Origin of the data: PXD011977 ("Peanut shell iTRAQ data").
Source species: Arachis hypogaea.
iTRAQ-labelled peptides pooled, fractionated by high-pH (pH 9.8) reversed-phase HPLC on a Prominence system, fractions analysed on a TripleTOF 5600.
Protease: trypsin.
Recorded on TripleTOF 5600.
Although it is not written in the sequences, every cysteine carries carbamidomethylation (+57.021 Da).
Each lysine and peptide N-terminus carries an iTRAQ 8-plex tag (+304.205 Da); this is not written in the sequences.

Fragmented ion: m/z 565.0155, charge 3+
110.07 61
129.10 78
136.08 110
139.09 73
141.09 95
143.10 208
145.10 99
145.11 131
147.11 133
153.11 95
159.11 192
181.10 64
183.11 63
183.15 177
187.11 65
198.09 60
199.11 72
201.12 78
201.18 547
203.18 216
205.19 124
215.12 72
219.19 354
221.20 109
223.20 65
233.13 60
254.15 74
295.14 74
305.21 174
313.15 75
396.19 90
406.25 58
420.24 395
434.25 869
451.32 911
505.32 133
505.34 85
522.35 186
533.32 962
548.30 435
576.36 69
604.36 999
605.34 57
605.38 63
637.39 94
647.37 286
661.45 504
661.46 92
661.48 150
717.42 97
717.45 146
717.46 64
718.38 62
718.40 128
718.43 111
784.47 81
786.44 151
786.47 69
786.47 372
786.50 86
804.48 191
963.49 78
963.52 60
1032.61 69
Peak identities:
604.36 → b3
533.32 → b2
451.32 → y1
434.25 → b1
661.45 → y3
804.48 → b5
305.21 → whole tag
717.45 → b4
201.12 → internal IS
576.36 → a3
786.47 → b5-H2O
187.11 → internal SV
406.25 → a1
Matches: {"EVAISVEPLK": "99%"}
Mass error: -2.1 ppm
Explained intensity: 42%
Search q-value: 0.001
Stretches of unproven order: V6-E7, P8-L9